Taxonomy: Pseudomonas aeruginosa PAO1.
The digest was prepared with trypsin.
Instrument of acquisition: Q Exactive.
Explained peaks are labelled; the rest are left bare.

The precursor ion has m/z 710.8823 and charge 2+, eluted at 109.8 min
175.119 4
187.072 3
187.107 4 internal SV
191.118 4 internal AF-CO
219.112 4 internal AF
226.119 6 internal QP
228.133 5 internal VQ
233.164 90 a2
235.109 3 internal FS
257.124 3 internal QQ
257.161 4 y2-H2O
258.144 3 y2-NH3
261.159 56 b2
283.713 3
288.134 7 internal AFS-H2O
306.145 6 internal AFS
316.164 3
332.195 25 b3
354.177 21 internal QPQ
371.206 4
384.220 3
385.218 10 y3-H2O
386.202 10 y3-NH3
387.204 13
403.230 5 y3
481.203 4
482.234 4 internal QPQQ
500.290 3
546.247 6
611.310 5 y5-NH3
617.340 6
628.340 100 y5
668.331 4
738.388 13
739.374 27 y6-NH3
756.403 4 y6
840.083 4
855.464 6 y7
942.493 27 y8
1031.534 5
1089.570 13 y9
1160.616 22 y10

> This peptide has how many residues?
Peptide length = 12 residues.

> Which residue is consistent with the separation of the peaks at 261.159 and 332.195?
Observed 71.036, residue mass 71.037, matched to alanine (A).

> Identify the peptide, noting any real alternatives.
FIAFSVQPQQQK (0.99)

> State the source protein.
Probable binding protein component of ABC transporter (PA0604, Q9I5T4), residues 275 to 286.